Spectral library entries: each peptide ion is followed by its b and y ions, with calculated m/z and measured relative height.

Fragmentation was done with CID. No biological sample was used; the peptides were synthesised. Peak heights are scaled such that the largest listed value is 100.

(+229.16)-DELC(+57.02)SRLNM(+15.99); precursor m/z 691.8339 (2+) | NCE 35
MZ 280.096 INT 3 (y2)
MZ 345.197 INT 46 (b1)
MZ 393.180 INT 2 (y3)
MZ 455.218 INT 1 (y7^2)
MZ 474.240 INT 37 (b2)
MZ 495.747 INT 41 (b6^2)
MZ 549.281 INT 7 (y4)
MZ 552.289 INT 11 (b7^2)
MZ 587.324 INT 29 (b3)
MZ 609.311 INT 100 (b8^2)
MZ 636.313 INT 14 (y5)
MZ 747.354 INT 25 (b4)
MZ 796.344 INT 10 (y6)
MZ 834.386 INT 11 (b5)
MZ 909.428 INT 21 (y7)
MZ 990.488 INT 3 (b6)
MZ 1038.471 INT 23 (y8)
MZ 1103.572 INT 3 (b7)
MZ 1217.615 INT 3 (b8)

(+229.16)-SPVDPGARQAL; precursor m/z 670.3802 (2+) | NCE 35
MZ 317.202 INT 4 (b1)
MZ 505.285 INT 1 (b8^2)
MZ 513.323 INT 1 (b3)
MZ 604.833 INT 2 (b10^2)
MZ 628.350 INT 100 (b4)
MZ 712.410 INT 100 (y7)
MZ 1023.558 INT 4 (y10)

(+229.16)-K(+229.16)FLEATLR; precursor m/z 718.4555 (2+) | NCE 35
MZ 230.648 INT 13 (y4^2)
MZ 288.203 INT 4 (y2)
MZ 389.251 INT 4 (y3)
MZ 460.288 INT 100 (y4)
MZ 488.815 INT 31 (b4^2)
MZ 524.334 INT 14 (b5^2)
MZ 574.858 INT 70 (b6^2)
MZ 587.428 INT 29 (b1)
MZ 589.330 INT 6 (y5)
MZ 631.400 INT 63 (b7^2)
MZ 702.414 INT 12 (y6)
MZ 734.497 INT 7 (b2)
MZ 847.581 INT 20 (b3)
MZ 849.483 INT 29 (y7)
MZ 976.623 INT 98 (b4)
MZ 1047.660 INT 18 (b5)
MZ 1148.708 INT 19 (b6)
MZ 1261.792 INT 44 (b7)

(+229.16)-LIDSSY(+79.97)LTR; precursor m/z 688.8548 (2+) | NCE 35
MZ 276.167 INT 2 (y2)
MZ 316.644 INT 2 (y4^2)
MZ 343.254 INT 21 (b1)
MZ 389.251 INT 2 (y3)
MZ 456.338 INT 15 (b2)
MZ 571.365 INT 99 (b3)
MZ 632.280 INT 3 (y4)
MZ 658.397 INT 11 (b4)
MZ 719.312 INT 3 (y5)
MZ 745.429 INT 3 (b5)
MZ 806.344 INT 100 (y6)
MZ 921.371 INT 21 (y7)
MZ 988.459 INT 8 (b6)
MZ 1034.455 INT 24 (y8)
MZ 1101.543 INT 8 (b7)
MZ 1202.591 INT 8 (b8)

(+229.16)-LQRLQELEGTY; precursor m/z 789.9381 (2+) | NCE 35
MZ 283.129 INT 2 (y2)
MZ 343.254 INT 5 (b1)
MZ 434.782 INT 5 (b5^2)
MZ 469.193 INT 1 (y4)
MZ 471.313 INT 3 (b2)
MZ 499.303 INT 28 (b6^2)
MZ 554.785 INT 1 (y9^2)
MZ 555.845 INT 22 (b7^2)
MZ 582.277 INT 2 (y5)
MZ 620.367 INT 100 (b8^2)
MZ 627.414 INT 6 (b3)
MZ 648.877 INT 30 (b9^2)
MZ 699.401 INT 85 (b10^2)
MZ 711.320 INT 2 (y6)
MZ 740.498 INT 5 (b4)
MZ 839.378 INT 1 (y7)
MZ 868.557 INT 9 (b5)
MZ 952.462 INT 1 (y8)
MZ 997.599 INT 13 (b6)
MZ 1108.563 INT 3 (y9)
MZ 1110.683 INT 12 (b7)
MZ 1236.622 INT 7 (y10)
MZ 1239.726 INT 9 (b8)
MZ 1296.747 INT 5 (b9)

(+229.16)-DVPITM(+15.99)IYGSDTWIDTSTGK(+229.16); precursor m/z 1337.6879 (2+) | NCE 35
MZ 376.276 INT 12 (y1)
MZ 433.297 INT 12 (y2)
MZ 444.266 INT 25 (b2)
MZ 534.345 INT 12 (y3)
MZ 621.377 INT 19 (y4)
MZ 654.402 INT 31 (b4)
MZ 722.425 INT 100 (y5)
MZ 755.450 INT 19 (b5)
MZ 837.452 INT 56 (y6)
MZ 902.485 INT 19 (b6)
MZ 950.536 INT 31 (y7)
MZ 1015.570 INT 19 (b7)
MZ 1116.059 INT 25 (y18^2)
MZ 1136.615 INT 31 (y8)
MZ 1178.633 INT 25 (b8)
MZ 1235.654 INT 6 (b9)
MZ 1237.663 INT 94 (y9)
MZ 1352.690 INT 12 (y10)
MZ 1437.713 INT 38 (b11)
MZ 1439.722 INT 25 (y11)
MZ 1496.743 INT 50 (y12)
MZ 1538.761 INT 6 (b12)
MZ 1659.806 INT 31 (y13)
MZ 1724.840 INT 12 (b13)
MZ 1772.890 INT 19 (y14)
MZ 1837.924 INT 6 (b14)
MZ 1952.951 INT 19 (b15)

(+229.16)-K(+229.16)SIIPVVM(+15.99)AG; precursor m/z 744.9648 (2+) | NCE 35
MZ 294.112 INT 5 (y3)
MZ 393.180 INT 7 (y4)
MZ 492.249 INT 1 (y5)
MZ 499.344 INT 27 (b5^2)
MZ 548.878 INT 42 (b6^2)
MZ 587.428 INT 10 (b1)
MZ 589.301 INT 53 (y6)
MZ 598.413 INT 61 (b7^2)
MZ 671.930 INT 79 (b8^2)
MZ 674.460 INT 9 (b2)
MZ 702.385 INT 13 (y7)
MZ 707.449 INT 70 (b9^2)
MZ 787.544 INT 16 (b3)
MZ 900.628 INT 100 (b4)
MZ 902.502 INT 4 (y9)
MZ 997.681 INT 1 (b5)
MZ 1096.749 INT 15 (b6)
MZ 1195.818 INT 11 (b7)

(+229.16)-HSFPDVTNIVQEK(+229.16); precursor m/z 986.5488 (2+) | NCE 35
MZ 367.229 INT 19 (b1)
MZ 376.276 INT 16 (y1)
MZ 454.261 INT 24 (b2)
MZ 505.318 INT 12 (y2)
MZ 564.288 INT 2 (b8^2)
MZ 601.330 INT 34 (b3)
MZ 620.830 INT 1 (b9^2)
MZ 633.377 INT 25 (y3)
MZ 686.388 INT 2 (y10^2)
MZ 698.382 INT 2 (b4)
MZ 732.445 INT 25 (y4)
MZ 813.409 INT 69 (b5)
MZ 845.529 INT 9 (y5)
MZ 912.478 INT 13 (b6)
MZ 959.572 INT 13 (y6)
MZ 1013.525 INT 3 (b7)
MZ 1060.620 INT 23 (y7)
MZ 1127.568 INT 10 (b8)
MZ 1159.688 INT 62 (y8)
MZ 1240.652 INT 13 (b9)
MZ 1274.715 INT 6 (y9)
MZ 1339.721 INT 16 (b10)
MZ 1371.768 INT 100 (y10)
MZ 1467.779 INT 9 (b11)
MZ 1518.837 INT 22 (y11)
MZ 1596.822 INT 12 (b12)
MZ 1605.869 INT 28 (y12)

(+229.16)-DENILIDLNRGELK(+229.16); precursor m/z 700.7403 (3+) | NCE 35
MZ 345.197 INT 10 (b1)
MZ 376.276 INT 35 (y1)
MZ 416.266 INT 4 (y5^2)
MZ 473.288 INT 6 (y6^2)
MZ 474.240 INT 13 (b2)
MZ 489.360 INT 27 (y2)
MZ 529.830 INT 100 (y7^2)
MZ 587.343 INT 13 (y8^2)
MZ 588.283 INT 21 (b3)
MZ 618.402 INT 45 (y3)
MZ 643.885 INT 6 (y9^2)
MZ 675.424 INT 25 (y4)
MZ 713.399 INT 4 (b10^2)
MZ 741.909 INT 45 (b11^2)
MZ 756.969 INT 10 (y11^2)
MZ 806.431 INT 28 (b12^2)
MZ 813.991 INT 10 (y12^2)
MZ 814.451 INT 31 (b5)
MZ 862.973 INT 17 (b13^2)
MZ 878.512 INT 27 (y13^2)
MZ 927.535 INT 20 (b6)
MZ 1042.562 INT 61 (b7)
MZ 1058.652 INT 3 (y7)
MZ 1155.646 INT 1 (b8)
MZ 1173.679 INT 3 (y8)
MZ 1269.689 INT 3 (b9)
MZ 1286.763 INT 1 (y9)

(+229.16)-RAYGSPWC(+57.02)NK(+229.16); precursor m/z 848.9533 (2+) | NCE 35
MZ 376.276 INT 34 (y1)
MZ 386.271 INT 23 (b1)
MZ 457.308 INT 9 (b2)
MZ 467.244 INT 1 (y5^2)
MZ 490.319 INT 30 (y2)
MZ 510.760 INT 1 (y6^2)
MZ 524.282 INT 1 (b7^2)
MZ 604.298 INT 6 (b8^2)
MZ 620.372 INT 13 (b3)
MZ 650.349 INT 43 (y3)
MZ 661.319 INT 26 (b9^2)
MZ 677.393 INT 12 (b4)
MZ 764.425 INT 42 (b5)
MZ 836.429 INT 8 (y4)
MZ 861.478 INT 3 (b6)
MZ 933.481 INT 100 (y5)
MZ 1020.513 INT 26 (y6)
MZ 1047.557 INT 15 (b7)
MZ 1077.535 INT 37 (y7)
MZ 1207.588 INT 8 (b8)
MZ 1240.598 INT 31 (y8)
MZ 1311.635 INT 63 (y9)
MZ 1321.631 INT 28 (b9)

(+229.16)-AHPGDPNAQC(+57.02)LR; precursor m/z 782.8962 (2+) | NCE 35
MZ 301.207 INT 5 (b1)
MZ 438.266 INT 20 (b2)
MZ 564.267 INT 1 (y10^2)
MZ 632.796 INT 4 (y11^2)
MZ 639.298 INT 1 (b10^2)
MZ 647.329 INT 1 (y5)
MZ 695.840 INT 1 (b11^2)
MZ 707.367 INT 90 (b5)
MZ 858.425 INT 100 (y7)
MZ 973.452 INT 1 (y8)
MZ 1030.474 INT 2 (y9)
MZ 1127.526 INT 26 (y10)
MZ 1264.585 INT 3 (y11)
MZ 1390.673 INT 1 (b11)

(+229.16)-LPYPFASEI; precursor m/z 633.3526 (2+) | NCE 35
MZ 261.145 INT 6 (y2)
MZ 343.254 INT 15 (b1)
MZ 348.177 INT 18 (y3)
MZ 419.214 INT 6 (y4)
MZ 603.370 INT 100 (b3)
MZ 663.335 INT 67 (y6)
MZ 847.492 INT 18 (b5)
MZ 918.529 INT 45 (b6)
MZ 923.451 INT 12 (y8)
MZ 1005.561 INT 21 (b7)
MZ 1134.603 INT 6 (b8)